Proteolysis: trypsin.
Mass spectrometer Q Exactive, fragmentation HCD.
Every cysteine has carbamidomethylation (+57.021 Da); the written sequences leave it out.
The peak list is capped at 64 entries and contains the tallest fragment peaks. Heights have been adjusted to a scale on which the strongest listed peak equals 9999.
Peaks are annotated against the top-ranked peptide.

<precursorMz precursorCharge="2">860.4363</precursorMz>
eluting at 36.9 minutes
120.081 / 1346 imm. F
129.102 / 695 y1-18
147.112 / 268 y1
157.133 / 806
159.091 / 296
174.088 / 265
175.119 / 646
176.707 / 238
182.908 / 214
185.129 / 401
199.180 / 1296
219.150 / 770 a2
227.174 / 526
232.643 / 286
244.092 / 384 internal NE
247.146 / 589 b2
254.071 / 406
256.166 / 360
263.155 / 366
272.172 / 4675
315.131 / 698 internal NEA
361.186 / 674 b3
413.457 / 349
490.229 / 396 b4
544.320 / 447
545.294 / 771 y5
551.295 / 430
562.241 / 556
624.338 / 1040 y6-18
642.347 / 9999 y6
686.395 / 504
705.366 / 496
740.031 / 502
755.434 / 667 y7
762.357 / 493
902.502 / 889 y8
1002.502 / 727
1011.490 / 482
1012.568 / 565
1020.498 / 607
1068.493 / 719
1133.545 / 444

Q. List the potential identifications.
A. FVNEAEQFIPPETAK 0.99

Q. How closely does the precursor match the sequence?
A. The computed m/z is 860.4331; the error is therefore +3.8 ppm.

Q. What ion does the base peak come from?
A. The ion y6 gives the peak at m/z 642.347; it corresponds to the last 6 residues (PPETAK), charge 1+.

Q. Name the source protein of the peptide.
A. 4Fe-4S binding domain protein (ANACAC_03651, B0MJ46, Anaerostipes caccae), residues 480 to 494.